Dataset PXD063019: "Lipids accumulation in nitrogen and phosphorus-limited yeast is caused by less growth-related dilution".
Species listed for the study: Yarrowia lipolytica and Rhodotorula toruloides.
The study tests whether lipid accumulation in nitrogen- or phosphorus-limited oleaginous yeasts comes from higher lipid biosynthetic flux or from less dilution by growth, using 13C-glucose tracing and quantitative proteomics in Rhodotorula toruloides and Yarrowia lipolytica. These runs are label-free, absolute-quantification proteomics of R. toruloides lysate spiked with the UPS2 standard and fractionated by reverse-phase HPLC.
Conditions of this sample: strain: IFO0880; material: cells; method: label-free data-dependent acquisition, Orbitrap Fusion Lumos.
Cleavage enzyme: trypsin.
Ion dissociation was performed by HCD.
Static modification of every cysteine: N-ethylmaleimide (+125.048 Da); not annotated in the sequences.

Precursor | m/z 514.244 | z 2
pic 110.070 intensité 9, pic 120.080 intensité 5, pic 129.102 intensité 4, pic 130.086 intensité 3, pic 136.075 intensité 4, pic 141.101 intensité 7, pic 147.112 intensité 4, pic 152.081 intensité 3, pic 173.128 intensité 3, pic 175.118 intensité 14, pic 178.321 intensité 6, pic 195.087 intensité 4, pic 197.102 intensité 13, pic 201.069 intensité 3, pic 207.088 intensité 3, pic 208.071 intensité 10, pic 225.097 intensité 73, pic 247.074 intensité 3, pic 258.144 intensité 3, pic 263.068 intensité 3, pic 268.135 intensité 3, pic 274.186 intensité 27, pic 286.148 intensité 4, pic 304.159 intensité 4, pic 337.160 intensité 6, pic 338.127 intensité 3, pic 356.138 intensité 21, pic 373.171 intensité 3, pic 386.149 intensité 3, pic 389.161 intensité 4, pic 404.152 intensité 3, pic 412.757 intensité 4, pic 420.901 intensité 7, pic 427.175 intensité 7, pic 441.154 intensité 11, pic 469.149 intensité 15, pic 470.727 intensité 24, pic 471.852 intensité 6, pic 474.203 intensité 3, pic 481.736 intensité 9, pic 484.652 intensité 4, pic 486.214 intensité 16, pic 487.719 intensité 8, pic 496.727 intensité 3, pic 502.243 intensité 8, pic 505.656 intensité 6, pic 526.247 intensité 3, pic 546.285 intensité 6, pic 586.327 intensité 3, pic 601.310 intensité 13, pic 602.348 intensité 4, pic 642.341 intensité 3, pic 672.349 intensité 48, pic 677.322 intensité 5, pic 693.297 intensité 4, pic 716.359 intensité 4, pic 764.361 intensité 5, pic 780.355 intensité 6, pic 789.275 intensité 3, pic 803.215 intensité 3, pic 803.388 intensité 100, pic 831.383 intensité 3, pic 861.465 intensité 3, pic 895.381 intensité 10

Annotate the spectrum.
ion	m/z
immonium H	110.07
y1	175.12
a2	197.10
b2-H2O	207.09
b2	225.10
b3-H2O	338.13
b3	356.14
y2-NH3	386.15
b4	427.18
y7 2+	470.73
y3	502.24
b5	526.25
y4	601.31
y5	672.35
y6	803.39

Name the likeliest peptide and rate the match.
* SHMAVVCR	secure